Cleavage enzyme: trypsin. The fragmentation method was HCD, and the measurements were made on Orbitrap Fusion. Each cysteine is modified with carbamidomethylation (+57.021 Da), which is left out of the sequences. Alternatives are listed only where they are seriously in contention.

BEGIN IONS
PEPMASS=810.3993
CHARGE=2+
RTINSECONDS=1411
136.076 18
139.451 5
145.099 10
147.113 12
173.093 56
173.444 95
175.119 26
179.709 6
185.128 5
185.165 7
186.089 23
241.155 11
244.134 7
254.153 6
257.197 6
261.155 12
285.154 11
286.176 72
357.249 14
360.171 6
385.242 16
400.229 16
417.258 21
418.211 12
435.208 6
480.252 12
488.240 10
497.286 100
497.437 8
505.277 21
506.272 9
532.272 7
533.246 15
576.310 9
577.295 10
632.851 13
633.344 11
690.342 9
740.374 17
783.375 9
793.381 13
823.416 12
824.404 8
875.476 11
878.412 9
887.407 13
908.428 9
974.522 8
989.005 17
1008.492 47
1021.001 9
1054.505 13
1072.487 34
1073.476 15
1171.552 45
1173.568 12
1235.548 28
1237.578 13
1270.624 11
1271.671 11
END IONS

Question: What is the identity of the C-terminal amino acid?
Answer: Residue: arginine (R).

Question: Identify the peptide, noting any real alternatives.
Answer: TALVYGQM[+15.9949]NEPPGAR
Certainty: firm

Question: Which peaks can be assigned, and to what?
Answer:
  136.08 Imm-Y
  145.10 a2
  173.09 b2
  175.12 y1
  286.18 b3
  357.25 a4
  385.24 b4
  400.23 y4
  480.25 y5-17
  497.29 y5
  740.37 y7
  887.41 y8
  1008.49 y10-64
  1072.49 y10
  1171.55 y11-64
  1235.55 y11
  1270.62 y12-64

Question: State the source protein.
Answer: ATP synthase subunit beta (atpD, Q8RGE2), residues 202 to 216.